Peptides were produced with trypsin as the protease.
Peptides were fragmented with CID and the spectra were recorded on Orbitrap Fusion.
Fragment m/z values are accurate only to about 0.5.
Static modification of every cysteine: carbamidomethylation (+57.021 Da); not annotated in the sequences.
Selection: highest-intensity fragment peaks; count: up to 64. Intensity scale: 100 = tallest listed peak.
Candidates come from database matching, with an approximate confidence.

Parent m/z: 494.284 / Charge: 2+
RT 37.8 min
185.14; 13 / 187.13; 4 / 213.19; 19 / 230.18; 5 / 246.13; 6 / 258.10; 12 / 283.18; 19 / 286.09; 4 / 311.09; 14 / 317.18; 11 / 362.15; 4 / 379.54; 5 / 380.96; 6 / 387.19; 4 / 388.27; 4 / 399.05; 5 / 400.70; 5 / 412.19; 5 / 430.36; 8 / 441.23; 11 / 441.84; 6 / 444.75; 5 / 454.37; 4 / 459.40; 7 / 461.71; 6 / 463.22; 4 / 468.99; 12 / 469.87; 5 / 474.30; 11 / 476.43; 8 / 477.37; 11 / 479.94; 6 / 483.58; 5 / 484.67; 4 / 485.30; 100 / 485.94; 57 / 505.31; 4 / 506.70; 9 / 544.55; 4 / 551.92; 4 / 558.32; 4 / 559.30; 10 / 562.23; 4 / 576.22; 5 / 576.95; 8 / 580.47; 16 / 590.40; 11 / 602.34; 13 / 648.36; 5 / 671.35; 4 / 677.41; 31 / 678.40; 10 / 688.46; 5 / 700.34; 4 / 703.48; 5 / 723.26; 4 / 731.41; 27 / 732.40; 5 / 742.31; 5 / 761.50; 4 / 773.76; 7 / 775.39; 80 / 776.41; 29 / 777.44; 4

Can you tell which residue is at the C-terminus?
It is arginine (R).

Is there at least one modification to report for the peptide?
No modifications to list.

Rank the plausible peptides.
- VLSEELAAR (confidence 99%)

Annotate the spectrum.
a2 at 185.14; b2 at 213.19; y2 at 246.13; b3-17 at 283.18; y3 at 317.18; y4 at 430.36; p-18(2+) at 485.30; b5 at 558.32; y5 at 559.30; b7 at 742.31; y7 at 775.39; y7 M+1 at 776.41

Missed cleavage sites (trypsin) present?
No site was missed.

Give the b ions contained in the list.
b2, b5 and b7.